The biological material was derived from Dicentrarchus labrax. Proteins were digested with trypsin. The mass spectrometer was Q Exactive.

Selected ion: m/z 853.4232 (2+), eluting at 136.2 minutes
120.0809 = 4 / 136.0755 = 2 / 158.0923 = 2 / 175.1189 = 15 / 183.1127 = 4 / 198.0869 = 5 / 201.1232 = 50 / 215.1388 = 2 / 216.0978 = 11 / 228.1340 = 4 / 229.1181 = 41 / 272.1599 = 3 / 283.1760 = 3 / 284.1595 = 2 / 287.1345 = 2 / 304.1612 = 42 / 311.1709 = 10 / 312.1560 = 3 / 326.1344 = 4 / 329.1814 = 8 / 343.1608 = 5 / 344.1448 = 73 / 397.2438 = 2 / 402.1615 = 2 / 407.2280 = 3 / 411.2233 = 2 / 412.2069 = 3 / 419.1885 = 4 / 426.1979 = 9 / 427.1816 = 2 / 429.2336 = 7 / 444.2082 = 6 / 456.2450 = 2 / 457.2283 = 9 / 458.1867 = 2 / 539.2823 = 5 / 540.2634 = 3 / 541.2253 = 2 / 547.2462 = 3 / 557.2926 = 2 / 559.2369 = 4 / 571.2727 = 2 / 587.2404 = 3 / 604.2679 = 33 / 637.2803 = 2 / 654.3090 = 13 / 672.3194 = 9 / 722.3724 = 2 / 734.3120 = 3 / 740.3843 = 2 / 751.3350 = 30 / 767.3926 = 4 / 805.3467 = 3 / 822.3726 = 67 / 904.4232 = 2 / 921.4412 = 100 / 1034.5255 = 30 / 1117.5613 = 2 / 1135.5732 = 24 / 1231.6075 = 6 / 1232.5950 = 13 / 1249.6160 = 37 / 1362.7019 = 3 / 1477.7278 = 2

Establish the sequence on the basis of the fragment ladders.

With m/z 853.4232 and charge 2+, the precursor has a neutral mass of 1704.832 Da.

Here is the y series, read from the C-terminus and starting from water plus a proton (19.018):
y1 175.1189: +156.1011 = R
y2 304.1612: +129.0423 = E
y3 419.1885: +115.0273 = D
y4 547.2462: +128.0577 = Q
y5 604.2679: +57.0217 = G
y6 751.3350: +147.0671 = F
y7 822.3726: +71.0376 = A
y8 921.4412: +99.0686 = V
y9 1034.5255: +113.0843 = L/I
y10 1135.5732: +101.0477 = T
y11 1249.6160: +114.0428 = N
y12 1362.7019: +113.0859 = L/I
y13 1477.7278: +115.0259 = D
Step from the last y ion to MH+: 228.11 = a gap that fits D + L/I, or E + V, or M + P (order open)

With a proton (1.007) as the starting point, the b ladder from the N-terminus reads:
b2 229.1181: +228.1108 = a gap that fits D + L/I, or E + V, or M + P (order open)
b3 344.1448: +115.0267 = D
b4 457.2283: +113.0835 = L/I
b5 571.2727: +114.0444 = N
b6 672.3194: +101.0467 = T

Result: {228.1108}DLNTLVAFGQDER, incomplete where a mass is shown. L stands for leucine or isoleucine, which have the same mass.

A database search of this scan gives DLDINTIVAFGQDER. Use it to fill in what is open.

228.1108 = DL (calculated 228.111)
Peptide mass: 1704.832 Da (calculated).

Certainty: 99%
Annotation: 175.1189 is y1 +R, 304.1612 is y2 +E, 419.1885 is y3 +D, 547.2462 is y4 +Q, 604.2679 is y5 +G, 751.3350 is y6 +F, 822.3726 is y7 +A, 921.4412 is y8 +V, 1034.5255 is y9 +I, 1135.5732 is y10 +T, 1249.6160 is y11 +N, 1362.7019 is y12 +I, 1477.7278 is y13 +D, 229.1181 is b2 +DL, 344.1448 is b3 +D, 457.2283 is b4 +I, 571.2727 is b5 +N, 672.3194 is b6 +T, 158.0923 is y1-NH3, 287.1345 is y2-NH3, 402.1615 is y3-NH3, 587.2404 is y5-NH3, 734.3120 is y6-NH3, 805.3467 is y7-NH3, 904.4232 is y8-NH3, 1117.5613 is y10-H2O, 1231.6075 is y11-H2O, 1232.5950 is y11-NH3, 326.1344 is b3-H2O, 654.3090 is b6-H2O, 767.3926 is b7-H2O, 201.1232 is a2, 429.2336 is a4, 198.0869 is int. NT-H2O, 215.1388 is int. TI, 216.0978 is int. NT, 228.1340 is int. IN, 311.1709 is int. INT-H2O, 329.1814 is int. INT, 343.1608 is int. DIN, 444.2082 is int. DINT, 456.2450 is int. LDIN, 120.0809 is imm F